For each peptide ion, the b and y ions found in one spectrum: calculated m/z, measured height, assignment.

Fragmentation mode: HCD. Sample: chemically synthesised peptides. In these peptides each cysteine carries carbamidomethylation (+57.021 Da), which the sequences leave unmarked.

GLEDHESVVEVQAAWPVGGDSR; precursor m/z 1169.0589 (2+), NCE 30
262.151 326 y2
491.221 152 y5
552.241 65 b5
681.284 282 b6
687.342 999 y7
768.316 130 b7
867.384 304 b8
873.421 348 y8
874.418 43 b16^2+
944.458 152 y9
961.971 217 y18^2+
966.453 261 b9
1015.496 239 y10
1019.485 152 y19^2+
1095.495 239 b10
1143.554 304 y11
1194.564 217 b11
1242.623 217 y12
1322.622 65 b12
1371.665 261 y13
1393.659 87 b13
1464.697 239 b14
1470.734 282 y14
1650.776 217 b15
1656.834 152 y16

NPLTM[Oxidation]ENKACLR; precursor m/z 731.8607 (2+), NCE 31
175.119 180 y1
212.103 320 b2
288.203 40 y2
325.187 490 b3
426.235 170 b4
448.234 130 y3
519.271 390 y4
569.771 340 y9^2+
626.313 270 y10^2+
647.366 120 y5
674.839 999 y11^2+
761.409 300 y6
890.451 310 y7
1037.487 270 y8
1138.534 599 y9
1251.618 160 y10

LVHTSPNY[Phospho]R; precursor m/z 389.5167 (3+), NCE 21
175.119 30 y1
213.160 20 b2
226.137 10 b4^2+
269.653 100 b5^2+
315.126 999 y4^2+
318.179 100 b6^2+
350.219 100 b3
358.642 40 y5^2+
375.201 50 b7^2+
409.166 20 y6^2+
418.149 340 y2
451.266 50 b4
477.695 180 y7^2+
496.716 20 b8^2+
527.229 300 y8^2+
532.192 340 y3
538.298 360 b5
629.244 300 y4
716.276 30 y5
817.324 40 y6

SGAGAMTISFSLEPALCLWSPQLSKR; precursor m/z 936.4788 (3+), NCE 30
145.061 170 b2
175.119 280 y1
216.098 140 b3
273.119 300 b4
303.214 80 y2
344.156 689 b5
364.724 40 y6^2+
390.246 220 y3
408.240 40 y7^2+
475.197 200 b6
503.330 70 y4
557.822 40 y9^2+
576.245 140 b7
637.837 80 y10^2+
689.329 80 b8
694.379 70 y11^2+
728.441 929 y6
776.361 40 b9
778.424 899 y13^2+
815.473 999 y7
842.946 150 y14^2+
899.488 100 y15^2+
943.004 180 y16^2+
1001.553 739 y8
1016.538 170 y17^2+
1060.054 380 y18^2+
1114.637 340 y9
1232.640 90 y21^2+
1252.588 80 b13
1274.667 549 y10
1387.751 150 y11
1555.841 669 y13
1684.884 70 y14

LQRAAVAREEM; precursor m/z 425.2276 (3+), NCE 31
150.058 120 y1
199.629 40 b3^2+
235.148 40 b4^2+
242.150 20 b2
270.666 40 b5^2+
398.251 60 b3
433.770 40 b8^2+
469.288 60 b4
498.291 50 b9^2+
516.766 220 y9^2+
540.325 330 b5
562.812 260 b10^2+
564.245 80 y4
580.796 999 y10^2+
635.282 460 y5
639.394 30 b6
734.350 140 y6
805.387 30 y7
876.424 20 y8

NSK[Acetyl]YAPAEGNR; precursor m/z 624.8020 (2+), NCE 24
175.119 20 y1
202.082 30 b2
322.162 10 y6^2+
346.183 70 y3
372.188 539 b3
475.226 40 y4
524.265 240 y9^2+
535.251 170 b4
546.263 30 y5
567.781 80 y10^2+
606.288 140 b5
643.316 999 y6
714.353 659 y7
877.416 809 y8
903.421 10 b8
1047.522 100 y9

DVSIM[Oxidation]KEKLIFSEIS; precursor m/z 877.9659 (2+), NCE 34
106.050 130 y1
215.103 999 b2
219.134 565 y2
302.135 934 b3
415.219 174 b4
435.209 65 y4
530.789 152 b9^2+
562.254 87 b5
582.277 87 y5
587.331 65 b10^2+
597.342 43 y10^2+
660.865 43 b11^2+
704.381 87 b12^2+
768.903 174 b13^2+
819.392 217 b7
825.445 65 b14^2+
936.540 43 y8
947.487 109 b8
1060.571 152 b9
1173.655 174 b10
1193.678 65 y10
1320.723 43 b11
1340.713 43 y11